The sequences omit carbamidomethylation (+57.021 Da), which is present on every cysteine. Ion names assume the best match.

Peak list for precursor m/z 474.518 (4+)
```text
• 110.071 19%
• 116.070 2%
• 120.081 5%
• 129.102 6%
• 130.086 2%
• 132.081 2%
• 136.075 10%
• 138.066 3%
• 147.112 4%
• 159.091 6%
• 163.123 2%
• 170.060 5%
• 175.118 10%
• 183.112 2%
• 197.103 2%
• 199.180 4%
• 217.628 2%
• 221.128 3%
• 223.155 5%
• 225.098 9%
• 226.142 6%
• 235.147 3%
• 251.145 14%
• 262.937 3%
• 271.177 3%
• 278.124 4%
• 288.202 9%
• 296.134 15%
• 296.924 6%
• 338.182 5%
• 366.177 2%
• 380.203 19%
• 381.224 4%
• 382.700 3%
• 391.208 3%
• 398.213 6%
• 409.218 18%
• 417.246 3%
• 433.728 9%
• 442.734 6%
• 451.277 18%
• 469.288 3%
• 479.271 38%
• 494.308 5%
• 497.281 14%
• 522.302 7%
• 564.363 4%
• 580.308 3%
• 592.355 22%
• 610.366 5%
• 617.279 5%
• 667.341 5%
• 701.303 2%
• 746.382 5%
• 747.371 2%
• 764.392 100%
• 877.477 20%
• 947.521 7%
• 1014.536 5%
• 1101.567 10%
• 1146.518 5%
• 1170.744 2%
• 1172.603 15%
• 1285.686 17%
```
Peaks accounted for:
110.071	imm H
136.075	imm Y
175.118	y(1)+
197.103	SH-CO internal
225.098	SH internal
271.177	y(2)-NH3+
278.124	ASH-H2O internal
288.202	y(2)+
296.134	ASH internal
338.182	SHL internal
380.203	b(3)-H2O+
382.700	y(6)++
398.213	b(3)+
409.218	IASH internal
417.246	y(3)+
469.288	a(4)+
479.271	b(4)-H2O+
497.281	b(4)+
580.308	y(4)+
592.355	b(5)-H2O+
610.366	b(5)+
667.341	y(5)+
746.382	y(6)-H2O+
747.371	y(6)-NH3+
764.392	y(6)+
877.477	y(7)+
1014.536	y(8)+
1101.567	y(9)+
1172.603	y(10)+
1285.686	y(11)+
First choice: [+42.0106]-ARQVLIASHLPSYELR
Estimated probability: 0.90
Other contenders: none in contention
Chemical formula: C85H139N25O24; Cleavages seen: 13 of 15; Organism: Homo sapiens

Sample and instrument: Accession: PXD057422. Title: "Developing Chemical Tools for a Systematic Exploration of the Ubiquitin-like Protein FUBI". Organism: Homo sapiens. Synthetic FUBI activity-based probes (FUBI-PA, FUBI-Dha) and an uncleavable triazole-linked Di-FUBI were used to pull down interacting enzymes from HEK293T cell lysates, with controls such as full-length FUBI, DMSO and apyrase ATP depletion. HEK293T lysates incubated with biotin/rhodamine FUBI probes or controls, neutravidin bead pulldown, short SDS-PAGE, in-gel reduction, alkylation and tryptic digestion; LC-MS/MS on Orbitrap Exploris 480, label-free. Sample details: strain: HEK293T; material: cell lysate pulldown; extract: neutravidin affinity pulldown. Enzymatic digestion was performed using trypsin. The mass spectrometer was Orbitrap Exploris 480. Fragment m/z values are singly charged equivalents where a charge could be assigned, and as recorded otherwise.